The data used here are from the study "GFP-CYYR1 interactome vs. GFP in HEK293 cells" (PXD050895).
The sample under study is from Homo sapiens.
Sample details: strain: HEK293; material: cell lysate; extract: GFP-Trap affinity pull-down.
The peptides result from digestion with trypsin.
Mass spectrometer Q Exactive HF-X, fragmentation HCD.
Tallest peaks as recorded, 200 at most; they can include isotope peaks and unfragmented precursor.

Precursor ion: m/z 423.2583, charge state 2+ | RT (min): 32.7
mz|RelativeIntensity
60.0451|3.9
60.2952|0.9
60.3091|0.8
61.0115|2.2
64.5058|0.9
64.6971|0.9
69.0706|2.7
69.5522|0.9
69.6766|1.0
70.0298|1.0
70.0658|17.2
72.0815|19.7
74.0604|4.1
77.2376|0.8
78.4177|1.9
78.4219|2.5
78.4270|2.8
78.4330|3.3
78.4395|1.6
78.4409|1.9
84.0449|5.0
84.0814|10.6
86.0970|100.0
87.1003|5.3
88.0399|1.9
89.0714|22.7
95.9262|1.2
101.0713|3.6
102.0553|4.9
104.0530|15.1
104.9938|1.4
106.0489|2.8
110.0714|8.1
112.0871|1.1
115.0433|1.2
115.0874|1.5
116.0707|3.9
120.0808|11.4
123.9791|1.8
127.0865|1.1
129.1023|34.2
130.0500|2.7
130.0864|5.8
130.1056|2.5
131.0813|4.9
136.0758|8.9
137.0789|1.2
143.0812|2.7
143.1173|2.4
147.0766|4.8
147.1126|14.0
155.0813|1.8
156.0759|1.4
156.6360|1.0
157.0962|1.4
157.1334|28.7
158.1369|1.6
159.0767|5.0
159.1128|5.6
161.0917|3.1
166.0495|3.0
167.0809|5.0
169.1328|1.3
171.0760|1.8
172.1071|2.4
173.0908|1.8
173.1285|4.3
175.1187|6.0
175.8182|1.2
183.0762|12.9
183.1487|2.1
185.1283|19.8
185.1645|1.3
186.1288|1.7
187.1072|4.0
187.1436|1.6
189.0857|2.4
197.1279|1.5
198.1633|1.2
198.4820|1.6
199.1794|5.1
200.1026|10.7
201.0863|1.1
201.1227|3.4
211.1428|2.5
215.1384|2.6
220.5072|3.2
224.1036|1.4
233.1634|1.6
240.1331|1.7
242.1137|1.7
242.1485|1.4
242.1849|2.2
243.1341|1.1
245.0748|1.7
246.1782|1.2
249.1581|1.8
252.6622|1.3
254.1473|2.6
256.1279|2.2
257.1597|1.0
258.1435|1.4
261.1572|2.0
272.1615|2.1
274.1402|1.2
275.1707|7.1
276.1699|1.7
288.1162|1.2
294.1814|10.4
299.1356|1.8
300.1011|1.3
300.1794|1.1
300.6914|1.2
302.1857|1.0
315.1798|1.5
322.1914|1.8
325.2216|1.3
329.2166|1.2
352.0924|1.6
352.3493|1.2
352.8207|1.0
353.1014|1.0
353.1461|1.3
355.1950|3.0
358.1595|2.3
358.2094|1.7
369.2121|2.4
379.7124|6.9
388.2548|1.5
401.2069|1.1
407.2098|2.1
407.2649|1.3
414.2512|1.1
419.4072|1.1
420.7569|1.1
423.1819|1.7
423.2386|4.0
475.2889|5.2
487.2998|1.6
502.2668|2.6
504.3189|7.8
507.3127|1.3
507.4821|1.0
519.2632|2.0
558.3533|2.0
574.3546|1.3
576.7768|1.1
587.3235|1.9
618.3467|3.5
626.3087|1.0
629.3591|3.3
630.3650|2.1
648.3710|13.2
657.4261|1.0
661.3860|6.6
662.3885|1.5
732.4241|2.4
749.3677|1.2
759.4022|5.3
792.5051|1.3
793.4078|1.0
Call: LASVSLKQ (confidence 99%)
Modifications: none
Formula: C37H68N10O12
Monoisotopic mass: 844.5018 Da
Precursor mass error: +0.3 ppm
Bond coverage: 7 of 7
Protein match: Glutamyl-tRNA(Gln) amidotransferase subunit A, mitochondrial (QRSL1, Q9H0R6)
Residues: 521-528
Taxon: Homo sapiens
Neutral mass: 844.502 Da
Order taken from the database: none
Peak identities: 147.08 = y1, 275.17 = y2, 388.25 = y3, 475.29 = y4, 574.35 = y5, 661.39 = y6, 732.42 = y7, 185.13 = b2, 272.16 = b3, 130.05 = y1-NH3, 257.16 = y2-H2O, 258.14 = y2-NH3, 322.19 = y6-H2O++, 254.15 = b3-H2O, 157.13 = a2, 414.25 = precursor-H2O++, 256.13 = internal SVS-H2O, 274.14 = internal SVS, 329.22 = internal SLK, 60.05 = S immonium, 72.08 = V immonium, 84.04 = Q-NH3 immonium, 84.08 = K-NH3 immonium, 86.10 = L/I immonium, 101.07 = Q immonium, 87.10 = L/I immonium isotope, 158.14 = a2 isotope, 662.39 = y6 isotope